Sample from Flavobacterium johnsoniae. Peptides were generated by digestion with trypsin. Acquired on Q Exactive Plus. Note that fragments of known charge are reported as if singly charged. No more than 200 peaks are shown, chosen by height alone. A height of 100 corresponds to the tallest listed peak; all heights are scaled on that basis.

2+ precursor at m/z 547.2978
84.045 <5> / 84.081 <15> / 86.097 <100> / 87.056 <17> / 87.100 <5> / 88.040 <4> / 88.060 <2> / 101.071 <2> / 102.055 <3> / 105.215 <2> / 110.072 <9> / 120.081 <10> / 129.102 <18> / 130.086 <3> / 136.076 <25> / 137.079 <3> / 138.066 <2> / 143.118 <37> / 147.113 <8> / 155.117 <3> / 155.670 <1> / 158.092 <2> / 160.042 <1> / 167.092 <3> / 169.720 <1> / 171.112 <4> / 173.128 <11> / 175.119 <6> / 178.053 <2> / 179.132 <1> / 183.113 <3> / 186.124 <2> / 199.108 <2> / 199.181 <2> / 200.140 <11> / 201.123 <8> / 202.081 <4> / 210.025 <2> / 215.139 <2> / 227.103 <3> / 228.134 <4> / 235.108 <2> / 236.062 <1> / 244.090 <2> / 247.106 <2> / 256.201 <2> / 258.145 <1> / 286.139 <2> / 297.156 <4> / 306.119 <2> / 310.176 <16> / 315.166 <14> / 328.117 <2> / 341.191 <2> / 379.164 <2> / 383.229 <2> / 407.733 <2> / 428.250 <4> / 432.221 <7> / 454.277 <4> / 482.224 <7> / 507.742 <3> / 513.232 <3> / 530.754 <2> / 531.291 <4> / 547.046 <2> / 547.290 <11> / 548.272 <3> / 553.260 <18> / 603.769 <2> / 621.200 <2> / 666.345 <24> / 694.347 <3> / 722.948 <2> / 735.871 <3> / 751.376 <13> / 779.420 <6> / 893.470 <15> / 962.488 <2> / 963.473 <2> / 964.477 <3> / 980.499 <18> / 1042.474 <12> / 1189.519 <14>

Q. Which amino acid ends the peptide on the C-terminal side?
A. K, lysine.

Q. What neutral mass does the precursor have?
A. Neutral mass: 1092.581 Da; formula: (m/z − 1.00728) × 2.

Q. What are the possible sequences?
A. ISNLIAGDYK
Certainty: firm, 99%

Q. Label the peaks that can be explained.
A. 84.081 = K-17 immonium, 86.097 = L/I immonium, 87.056 = N immonium, 87.100 = L/I immonium+i, 88.040 = D immonium, 88.060 = N immonium+i, 129.102 = y1-18, 130.086 = y1-17, 136.076 = Y immonium, 137.079 = Y immonium+i, 147.113 = y1, 173.128 = a2, 183.113 = b2-18, 200.140 = int(NL-28), 201.123 = b2, 202.081 = int(SN), 228.134 = int(NL), 244.090 = int(AGD), 297.156 = b3-18, 310.176 = y2, 315.166 = b3, 428.250 = b4, 482.224 = y4, 553.260 = y5, 666.345 = y6, 893.470 = y8, 962.488 = y9-18, 963.473 = y9-17, 980.499 = y9

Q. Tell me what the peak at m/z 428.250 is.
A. m/z 428.250 represents b4, namely the first 4 residues (ISNL), charge 1+.

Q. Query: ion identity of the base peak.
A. Peak at m/z 86.097, assigned L/I immonium: the immonium ion of leucine or isoleucine.

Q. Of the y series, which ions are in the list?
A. y1, y2, y4, y5, y6, y8 and y9.

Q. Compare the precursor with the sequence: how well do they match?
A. Expected m/z 547.2980; deviation -0.4 ppm.